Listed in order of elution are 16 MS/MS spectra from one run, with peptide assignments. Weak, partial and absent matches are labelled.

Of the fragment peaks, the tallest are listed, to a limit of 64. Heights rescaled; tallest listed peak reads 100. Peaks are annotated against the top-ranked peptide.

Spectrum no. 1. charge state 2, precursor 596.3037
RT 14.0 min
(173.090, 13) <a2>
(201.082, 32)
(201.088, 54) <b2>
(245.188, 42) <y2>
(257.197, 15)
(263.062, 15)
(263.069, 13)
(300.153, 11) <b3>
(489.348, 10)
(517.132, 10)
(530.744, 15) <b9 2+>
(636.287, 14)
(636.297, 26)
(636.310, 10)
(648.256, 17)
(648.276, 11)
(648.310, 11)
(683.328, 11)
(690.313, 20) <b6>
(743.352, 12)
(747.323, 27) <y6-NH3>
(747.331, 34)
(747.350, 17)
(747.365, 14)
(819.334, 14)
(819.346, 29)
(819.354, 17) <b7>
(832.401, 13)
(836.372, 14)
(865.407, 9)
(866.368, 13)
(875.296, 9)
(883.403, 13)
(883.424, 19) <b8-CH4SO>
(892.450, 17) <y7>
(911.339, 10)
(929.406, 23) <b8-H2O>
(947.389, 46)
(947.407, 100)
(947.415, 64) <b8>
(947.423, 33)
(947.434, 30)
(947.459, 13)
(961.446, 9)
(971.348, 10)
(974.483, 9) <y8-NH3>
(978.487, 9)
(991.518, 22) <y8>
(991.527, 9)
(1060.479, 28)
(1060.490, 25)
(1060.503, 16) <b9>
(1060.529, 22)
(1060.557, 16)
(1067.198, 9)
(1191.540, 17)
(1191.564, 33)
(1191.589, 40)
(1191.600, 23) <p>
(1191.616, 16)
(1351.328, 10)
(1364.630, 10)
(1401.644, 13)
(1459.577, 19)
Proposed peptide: AEVKDM[Oxidation]EQLL 0.99

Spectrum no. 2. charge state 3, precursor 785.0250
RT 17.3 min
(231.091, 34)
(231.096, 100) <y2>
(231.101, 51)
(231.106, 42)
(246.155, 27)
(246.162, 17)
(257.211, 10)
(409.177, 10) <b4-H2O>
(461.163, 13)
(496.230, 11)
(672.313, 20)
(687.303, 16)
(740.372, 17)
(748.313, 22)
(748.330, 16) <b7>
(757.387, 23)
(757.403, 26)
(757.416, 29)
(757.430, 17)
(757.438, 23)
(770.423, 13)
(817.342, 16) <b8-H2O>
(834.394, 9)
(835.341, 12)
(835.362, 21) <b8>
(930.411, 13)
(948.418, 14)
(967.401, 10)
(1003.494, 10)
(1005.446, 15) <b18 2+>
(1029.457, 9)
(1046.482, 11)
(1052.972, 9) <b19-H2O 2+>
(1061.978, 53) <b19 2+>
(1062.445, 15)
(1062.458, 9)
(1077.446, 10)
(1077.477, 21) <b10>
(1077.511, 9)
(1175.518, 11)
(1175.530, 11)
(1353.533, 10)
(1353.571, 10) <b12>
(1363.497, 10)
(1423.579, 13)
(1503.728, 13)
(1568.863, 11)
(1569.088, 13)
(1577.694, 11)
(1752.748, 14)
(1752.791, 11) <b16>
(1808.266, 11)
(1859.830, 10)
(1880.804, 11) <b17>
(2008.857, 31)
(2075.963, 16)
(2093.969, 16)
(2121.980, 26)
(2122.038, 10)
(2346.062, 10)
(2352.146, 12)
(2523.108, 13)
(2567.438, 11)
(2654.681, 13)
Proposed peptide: HSTTSSFSIEM[Oxidation]EKVGDQELPD 0.90

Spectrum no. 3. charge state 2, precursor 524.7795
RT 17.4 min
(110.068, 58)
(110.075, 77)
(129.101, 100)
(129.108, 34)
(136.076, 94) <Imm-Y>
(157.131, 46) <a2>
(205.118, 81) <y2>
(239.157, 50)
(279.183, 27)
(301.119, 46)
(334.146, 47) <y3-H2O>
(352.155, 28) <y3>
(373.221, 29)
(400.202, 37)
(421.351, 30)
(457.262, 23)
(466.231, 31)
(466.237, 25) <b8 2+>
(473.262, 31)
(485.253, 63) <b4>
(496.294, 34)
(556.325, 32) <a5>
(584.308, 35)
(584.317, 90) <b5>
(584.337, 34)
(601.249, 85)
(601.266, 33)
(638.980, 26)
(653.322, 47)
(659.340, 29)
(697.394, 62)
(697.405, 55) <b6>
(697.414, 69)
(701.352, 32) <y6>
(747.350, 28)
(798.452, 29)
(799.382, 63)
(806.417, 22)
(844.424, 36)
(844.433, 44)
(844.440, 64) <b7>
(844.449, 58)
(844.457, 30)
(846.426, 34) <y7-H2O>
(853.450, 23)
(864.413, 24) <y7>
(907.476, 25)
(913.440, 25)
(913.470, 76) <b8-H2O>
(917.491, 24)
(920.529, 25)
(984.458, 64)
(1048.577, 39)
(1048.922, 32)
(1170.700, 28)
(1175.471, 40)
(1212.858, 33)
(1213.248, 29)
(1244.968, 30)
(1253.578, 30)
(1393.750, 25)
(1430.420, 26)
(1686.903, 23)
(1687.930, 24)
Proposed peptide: AIYHVIM[Oxidation]SV 0.99

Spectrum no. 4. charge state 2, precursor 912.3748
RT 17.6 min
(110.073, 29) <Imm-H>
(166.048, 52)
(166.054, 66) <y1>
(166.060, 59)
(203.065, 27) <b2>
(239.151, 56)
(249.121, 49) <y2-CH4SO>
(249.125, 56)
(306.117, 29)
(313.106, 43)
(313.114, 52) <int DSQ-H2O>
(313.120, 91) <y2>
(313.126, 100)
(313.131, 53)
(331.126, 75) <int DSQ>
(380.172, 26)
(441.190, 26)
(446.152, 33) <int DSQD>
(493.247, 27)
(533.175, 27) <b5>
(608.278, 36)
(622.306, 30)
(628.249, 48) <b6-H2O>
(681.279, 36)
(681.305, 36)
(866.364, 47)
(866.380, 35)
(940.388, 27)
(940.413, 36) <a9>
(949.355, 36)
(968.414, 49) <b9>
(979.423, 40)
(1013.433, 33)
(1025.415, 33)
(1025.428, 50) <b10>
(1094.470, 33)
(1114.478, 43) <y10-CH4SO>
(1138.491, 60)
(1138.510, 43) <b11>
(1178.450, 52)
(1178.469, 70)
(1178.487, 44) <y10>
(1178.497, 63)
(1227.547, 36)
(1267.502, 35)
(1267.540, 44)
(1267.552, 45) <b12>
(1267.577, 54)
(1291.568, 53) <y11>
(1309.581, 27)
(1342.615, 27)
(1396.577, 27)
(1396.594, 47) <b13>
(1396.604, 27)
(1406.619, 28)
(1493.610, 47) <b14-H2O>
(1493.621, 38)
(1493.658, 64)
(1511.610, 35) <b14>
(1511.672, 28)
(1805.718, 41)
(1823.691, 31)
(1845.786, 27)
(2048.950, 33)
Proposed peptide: SDSQDLGQHGLEEDFM[Oxidation] 0.70 or SDQSDLGQHGLEEDFM[Oxidation] 0.30
The peaks leave doubt about the order of one residue pair.

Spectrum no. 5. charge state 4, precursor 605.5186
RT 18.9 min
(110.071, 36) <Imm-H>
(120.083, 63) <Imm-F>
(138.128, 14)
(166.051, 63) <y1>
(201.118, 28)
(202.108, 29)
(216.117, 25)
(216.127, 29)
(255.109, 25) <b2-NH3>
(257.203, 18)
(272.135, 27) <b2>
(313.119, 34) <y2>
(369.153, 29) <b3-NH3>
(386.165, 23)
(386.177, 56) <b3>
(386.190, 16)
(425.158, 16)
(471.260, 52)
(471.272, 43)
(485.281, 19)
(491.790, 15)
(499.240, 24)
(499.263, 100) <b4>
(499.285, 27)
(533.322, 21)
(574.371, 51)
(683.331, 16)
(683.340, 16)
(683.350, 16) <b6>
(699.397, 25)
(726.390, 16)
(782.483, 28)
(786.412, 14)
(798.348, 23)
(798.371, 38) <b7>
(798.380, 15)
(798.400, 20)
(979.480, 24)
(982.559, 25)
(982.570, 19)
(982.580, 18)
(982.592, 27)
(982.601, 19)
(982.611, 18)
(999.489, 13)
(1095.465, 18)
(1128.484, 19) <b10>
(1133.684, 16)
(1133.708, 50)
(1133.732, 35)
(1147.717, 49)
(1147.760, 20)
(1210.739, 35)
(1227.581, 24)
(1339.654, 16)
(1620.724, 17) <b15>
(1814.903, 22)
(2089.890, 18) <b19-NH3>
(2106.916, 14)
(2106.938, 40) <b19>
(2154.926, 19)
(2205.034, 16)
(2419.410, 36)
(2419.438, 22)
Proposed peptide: DRNLPSDSQDLGQHGLEEDFM[Oxidation] 0.90

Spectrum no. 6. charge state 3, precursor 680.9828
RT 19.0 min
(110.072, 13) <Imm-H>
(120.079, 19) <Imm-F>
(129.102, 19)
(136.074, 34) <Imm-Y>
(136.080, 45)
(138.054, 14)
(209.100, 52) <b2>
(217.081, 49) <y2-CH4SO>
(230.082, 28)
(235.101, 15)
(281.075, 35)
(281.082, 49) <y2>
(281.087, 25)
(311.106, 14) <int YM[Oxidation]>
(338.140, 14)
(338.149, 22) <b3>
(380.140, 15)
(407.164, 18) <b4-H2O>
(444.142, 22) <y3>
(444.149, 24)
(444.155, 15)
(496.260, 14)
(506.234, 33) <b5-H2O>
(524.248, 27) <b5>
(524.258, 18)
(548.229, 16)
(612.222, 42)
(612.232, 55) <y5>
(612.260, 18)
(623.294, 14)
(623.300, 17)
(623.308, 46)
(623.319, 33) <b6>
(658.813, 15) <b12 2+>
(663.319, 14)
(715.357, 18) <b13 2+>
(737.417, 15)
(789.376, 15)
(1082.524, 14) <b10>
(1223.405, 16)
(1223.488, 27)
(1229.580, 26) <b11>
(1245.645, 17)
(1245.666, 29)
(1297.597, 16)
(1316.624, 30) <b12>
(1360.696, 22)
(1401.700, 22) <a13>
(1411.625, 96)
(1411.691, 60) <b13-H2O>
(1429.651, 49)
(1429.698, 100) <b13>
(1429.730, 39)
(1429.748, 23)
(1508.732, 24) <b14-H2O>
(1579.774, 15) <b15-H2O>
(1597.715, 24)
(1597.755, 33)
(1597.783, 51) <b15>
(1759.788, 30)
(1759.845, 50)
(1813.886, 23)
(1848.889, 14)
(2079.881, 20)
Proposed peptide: AHESVVKSEDFSLPAYM[Oxidation]D 0.99

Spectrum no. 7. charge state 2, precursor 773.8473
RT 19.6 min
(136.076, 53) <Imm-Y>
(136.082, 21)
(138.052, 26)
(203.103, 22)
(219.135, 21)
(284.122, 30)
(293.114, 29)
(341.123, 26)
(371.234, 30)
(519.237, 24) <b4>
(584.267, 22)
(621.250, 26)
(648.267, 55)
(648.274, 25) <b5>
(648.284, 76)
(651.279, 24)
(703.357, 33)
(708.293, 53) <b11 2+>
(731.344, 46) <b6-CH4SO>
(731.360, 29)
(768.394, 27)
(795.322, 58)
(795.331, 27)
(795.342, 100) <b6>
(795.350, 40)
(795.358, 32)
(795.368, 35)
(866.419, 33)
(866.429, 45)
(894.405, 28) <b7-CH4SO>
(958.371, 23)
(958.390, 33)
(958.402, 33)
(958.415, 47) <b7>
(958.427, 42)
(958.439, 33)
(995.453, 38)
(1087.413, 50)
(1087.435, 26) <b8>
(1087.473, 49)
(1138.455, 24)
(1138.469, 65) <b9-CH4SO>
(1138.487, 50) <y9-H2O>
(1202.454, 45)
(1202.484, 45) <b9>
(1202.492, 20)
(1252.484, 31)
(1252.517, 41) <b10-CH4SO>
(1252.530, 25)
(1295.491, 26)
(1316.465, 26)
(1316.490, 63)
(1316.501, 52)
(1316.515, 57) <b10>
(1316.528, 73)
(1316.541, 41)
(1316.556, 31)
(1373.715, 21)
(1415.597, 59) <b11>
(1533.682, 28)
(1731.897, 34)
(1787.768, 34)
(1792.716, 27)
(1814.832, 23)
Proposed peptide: RSM[Oxidation]QEFYEDNVL 0.99

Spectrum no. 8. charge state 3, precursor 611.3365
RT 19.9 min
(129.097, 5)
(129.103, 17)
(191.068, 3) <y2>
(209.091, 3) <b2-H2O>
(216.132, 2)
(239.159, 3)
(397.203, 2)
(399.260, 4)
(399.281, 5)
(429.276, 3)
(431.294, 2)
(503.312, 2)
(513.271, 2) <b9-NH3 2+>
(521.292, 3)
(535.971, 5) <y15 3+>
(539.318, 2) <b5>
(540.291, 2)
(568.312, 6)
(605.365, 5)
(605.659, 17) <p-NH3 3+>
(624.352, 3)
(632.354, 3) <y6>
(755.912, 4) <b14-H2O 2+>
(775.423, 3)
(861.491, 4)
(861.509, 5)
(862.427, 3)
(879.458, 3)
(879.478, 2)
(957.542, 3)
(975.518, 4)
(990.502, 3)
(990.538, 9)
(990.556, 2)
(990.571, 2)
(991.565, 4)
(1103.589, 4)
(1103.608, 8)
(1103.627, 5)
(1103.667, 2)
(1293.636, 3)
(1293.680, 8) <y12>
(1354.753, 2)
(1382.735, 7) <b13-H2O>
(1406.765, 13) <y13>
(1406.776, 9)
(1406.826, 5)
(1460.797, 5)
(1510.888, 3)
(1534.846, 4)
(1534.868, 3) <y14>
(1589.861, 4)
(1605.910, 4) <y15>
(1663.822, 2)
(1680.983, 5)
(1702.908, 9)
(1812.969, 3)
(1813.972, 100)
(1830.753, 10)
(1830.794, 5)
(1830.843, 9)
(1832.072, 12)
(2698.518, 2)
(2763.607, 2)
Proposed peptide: EPAKIEAFRASLSKLGD 0.90

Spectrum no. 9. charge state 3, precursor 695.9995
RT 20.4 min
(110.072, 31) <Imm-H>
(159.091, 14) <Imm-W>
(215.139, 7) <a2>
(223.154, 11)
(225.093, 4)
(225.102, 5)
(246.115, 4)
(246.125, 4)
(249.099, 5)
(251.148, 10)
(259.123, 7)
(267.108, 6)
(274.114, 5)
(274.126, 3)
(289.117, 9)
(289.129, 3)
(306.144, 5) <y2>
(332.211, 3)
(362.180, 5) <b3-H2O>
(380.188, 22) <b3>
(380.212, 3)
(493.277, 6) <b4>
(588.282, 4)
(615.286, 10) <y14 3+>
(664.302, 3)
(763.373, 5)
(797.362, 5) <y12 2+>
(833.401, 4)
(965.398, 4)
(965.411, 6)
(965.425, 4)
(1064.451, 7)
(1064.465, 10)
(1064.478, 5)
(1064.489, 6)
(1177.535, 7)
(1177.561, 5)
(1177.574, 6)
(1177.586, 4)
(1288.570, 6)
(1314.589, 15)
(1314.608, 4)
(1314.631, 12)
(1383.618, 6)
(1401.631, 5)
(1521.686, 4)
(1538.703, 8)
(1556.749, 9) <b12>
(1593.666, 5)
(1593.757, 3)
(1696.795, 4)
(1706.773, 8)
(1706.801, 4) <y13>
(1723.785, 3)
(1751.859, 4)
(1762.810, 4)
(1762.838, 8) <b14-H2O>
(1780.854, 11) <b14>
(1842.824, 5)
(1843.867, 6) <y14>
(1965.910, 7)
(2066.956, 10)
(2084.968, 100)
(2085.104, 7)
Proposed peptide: LEHLVQYRTDWDHSWT 0.90

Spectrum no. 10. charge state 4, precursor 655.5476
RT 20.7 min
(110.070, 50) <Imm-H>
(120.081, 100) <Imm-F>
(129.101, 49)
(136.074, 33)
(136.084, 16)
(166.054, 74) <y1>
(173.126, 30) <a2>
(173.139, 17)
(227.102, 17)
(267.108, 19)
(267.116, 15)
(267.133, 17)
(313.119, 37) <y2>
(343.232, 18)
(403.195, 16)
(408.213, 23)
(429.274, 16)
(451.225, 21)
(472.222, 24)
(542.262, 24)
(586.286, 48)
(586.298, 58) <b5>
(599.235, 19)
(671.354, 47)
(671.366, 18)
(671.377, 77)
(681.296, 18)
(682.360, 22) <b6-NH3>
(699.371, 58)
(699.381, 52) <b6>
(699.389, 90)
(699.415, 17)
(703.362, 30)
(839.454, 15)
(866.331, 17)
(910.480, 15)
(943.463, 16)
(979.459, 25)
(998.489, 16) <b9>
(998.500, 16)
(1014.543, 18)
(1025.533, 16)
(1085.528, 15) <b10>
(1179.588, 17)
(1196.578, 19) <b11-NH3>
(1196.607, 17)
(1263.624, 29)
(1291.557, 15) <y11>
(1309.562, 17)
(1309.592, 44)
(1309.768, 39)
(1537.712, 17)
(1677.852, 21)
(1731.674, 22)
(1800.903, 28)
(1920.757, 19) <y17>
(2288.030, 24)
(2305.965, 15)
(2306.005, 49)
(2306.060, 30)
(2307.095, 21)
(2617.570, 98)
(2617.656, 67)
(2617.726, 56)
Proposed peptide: SLDRNLPSDSQDLGQHGLEEDFM[Oxidation] 0.90

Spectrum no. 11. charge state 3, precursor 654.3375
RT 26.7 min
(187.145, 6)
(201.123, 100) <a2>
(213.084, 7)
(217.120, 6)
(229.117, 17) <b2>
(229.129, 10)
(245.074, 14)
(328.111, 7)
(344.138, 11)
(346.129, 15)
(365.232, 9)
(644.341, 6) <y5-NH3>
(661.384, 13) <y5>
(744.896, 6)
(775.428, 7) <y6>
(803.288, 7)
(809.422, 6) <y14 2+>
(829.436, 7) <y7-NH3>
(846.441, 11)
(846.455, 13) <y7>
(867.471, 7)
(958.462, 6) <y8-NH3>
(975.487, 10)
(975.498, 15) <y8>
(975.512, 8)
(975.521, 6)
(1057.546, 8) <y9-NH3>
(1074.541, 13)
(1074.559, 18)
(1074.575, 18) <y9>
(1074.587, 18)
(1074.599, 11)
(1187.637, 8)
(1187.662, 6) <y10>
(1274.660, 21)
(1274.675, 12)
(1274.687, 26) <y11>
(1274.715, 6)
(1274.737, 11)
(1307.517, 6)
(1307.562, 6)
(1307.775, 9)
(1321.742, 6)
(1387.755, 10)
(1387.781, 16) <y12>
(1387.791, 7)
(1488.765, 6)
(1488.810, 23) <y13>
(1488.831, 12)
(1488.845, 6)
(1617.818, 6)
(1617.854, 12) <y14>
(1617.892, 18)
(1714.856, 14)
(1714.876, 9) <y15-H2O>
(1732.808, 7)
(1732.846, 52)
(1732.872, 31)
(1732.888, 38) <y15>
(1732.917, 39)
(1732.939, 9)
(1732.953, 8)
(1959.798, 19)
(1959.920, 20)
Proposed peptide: DLDETISIVEANPRKFN 0.99

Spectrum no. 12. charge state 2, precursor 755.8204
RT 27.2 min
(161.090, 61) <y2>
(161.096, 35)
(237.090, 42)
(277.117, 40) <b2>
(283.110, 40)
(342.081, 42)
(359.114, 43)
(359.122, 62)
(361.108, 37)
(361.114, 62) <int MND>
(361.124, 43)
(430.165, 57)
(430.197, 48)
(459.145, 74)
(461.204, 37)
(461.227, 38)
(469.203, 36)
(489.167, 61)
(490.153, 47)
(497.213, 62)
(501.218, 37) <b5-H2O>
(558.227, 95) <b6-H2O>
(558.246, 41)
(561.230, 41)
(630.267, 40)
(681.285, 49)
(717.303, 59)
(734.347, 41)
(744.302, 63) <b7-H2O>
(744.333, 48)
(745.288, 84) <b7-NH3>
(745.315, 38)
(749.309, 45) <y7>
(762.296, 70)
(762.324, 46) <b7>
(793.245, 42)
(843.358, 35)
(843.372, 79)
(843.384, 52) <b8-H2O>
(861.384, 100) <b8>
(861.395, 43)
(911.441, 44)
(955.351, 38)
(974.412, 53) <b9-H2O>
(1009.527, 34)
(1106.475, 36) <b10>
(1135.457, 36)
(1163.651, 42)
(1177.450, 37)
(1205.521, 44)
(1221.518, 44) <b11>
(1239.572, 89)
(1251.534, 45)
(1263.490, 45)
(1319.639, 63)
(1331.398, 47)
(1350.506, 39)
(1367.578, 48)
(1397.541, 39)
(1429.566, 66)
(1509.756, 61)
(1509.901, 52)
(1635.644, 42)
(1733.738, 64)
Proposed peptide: EFANGGWVMNDEAA 0.90

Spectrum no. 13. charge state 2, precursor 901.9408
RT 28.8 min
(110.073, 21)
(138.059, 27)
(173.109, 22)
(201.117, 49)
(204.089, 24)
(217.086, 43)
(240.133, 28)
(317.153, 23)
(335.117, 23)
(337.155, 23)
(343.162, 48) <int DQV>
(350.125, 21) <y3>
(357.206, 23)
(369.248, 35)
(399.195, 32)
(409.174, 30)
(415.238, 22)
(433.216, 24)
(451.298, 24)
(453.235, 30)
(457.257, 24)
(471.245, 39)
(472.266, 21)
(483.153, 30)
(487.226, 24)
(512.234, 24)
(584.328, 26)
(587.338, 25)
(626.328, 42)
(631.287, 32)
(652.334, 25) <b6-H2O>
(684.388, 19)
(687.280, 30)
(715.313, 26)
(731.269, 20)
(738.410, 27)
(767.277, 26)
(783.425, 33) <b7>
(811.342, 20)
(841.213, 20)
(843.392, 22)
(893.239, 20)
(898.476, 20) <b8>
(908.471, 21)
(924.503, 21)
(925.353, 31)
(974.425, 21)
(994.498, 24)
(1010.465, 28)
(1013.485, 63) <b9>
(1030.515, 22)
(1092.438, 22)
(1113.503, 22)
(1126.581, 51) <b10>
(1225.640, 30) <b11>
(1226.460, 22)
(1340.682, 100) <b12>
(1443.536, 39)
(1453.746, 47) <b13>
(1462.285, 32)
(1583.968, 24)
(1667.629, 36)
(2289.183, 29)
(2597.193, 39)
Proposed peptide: KDQVAQLDDIVDISDE 0.90

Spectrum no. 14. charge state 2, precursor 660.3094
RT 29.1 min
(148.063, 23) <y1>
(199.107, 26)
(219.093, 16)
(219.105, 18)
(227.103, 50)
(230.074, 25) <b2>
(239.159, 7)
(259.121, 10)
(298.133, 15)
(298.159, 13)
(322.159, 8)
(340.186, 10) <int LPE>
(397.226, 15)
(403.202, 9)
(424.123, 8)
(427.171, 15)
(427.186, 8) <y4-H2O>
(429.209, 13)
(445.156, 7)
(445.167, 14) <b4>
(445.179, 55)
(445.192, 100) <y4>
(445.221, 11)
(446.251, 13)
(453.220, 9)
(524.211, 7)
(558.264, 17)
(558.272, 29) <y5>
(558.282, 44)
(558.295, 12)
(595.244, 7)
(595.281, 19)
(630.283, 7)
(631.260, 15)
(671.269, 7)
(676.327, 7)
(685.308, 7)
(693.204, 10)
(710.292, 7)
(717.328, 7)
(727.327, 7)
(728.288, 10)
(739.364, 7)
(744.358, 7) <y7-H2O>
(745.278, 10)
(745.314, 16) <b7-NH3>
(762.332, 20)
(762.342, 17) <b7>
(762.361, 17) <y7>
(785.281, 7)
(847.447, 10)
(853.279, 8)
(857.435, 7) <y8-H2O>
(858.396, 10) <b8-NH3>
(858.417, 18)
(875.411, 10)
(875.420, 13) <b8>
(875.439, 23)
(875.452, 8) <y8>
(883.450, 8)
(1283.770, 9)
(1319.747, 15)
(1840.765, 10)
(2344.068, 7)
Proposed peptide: NDSQLGFLPEAE 0.99

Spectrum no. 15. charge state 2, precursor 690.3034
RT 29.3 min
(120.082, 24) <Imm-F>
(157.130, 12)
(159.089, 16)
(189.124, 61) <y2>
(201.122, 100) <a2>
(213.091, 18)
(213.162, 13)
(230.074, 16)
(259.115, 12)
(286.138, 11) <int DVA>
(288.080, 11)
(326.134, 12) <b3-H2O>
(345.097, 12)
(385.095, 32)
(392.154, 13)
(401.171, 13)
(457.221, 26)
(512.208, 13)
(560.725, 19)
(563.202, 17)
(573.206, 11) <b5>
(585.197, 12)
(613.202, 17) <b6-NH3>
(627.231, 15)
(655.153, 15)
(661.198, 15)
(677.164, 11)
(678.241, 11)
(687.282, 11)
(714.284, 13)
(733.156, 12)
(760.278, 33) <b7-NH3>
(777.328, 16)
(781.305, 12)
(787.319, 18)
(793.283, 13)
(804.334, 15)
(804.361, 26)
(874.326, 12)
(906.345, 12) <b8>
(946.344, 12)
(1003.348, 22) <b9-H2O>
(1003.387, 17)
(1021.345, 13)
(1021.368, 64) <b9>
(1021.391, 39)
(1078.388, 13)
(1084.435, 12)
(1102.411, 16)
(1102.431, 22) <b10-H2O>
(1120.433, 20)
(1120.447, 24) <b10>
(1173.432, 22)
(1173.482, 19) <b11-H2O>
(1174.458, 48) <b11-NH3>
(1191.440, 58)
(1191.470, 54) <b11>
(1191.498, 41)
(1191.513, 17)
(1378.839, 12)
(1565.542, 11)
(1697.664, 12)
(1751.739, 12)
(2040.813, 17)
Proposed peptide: DIDNDGFEDVAIG 0.90

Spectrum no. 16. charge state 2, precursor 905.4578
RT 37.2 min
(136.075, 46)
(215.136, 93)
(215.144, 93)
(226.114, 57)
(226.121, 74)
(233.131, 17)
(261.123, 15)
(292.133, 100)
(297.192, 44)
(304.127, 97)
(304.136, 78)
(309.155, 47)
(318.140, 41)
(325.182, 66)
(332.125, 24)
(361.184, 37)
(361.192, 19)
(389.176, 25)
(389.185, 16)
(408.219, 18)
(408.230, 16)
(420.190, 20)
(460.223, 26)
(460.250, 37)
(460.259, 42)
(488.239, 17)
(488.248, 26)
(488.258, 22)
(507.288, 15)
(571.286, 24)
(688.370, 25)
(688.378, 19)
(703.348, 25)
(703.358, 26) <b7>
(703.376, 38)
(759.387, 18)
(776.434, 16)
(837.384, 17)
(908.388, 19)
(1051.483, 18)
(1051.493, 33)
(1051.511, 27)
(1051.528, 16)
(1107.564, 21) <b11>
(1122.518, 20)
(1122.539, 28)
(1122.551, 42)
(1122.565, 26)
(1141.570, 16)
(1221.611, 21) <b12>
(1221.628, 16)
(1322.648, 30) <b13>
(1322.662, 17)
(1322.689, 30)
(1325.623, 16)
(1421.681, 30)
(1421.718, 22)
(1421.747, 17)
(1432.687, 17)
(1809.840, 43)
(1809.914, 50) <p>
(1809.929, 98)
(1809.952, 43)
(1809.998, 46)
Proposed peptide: VTSLSTNTTTTNTTGLTP 0.60 or anything else 0.40

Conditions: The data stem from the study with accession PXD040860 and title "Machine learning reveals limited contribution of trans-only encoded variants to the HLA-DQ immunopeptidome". Organism of origin: Homo sapiens. Sample conditions: run type: fraction series; strain: IHW09084; material: HLA-homozygous B lymphoblastoid cells; medium: RPMI with 15% fetal bovine serum and sodium pyruvate; extract: HLA-DQ-bound peptides (SPVL3 antibody affinity eluate); fraction: RP-HPLC fraction 22. Undigested sample; no protease applied. The instrument in this experiment was TripleTOF 5600.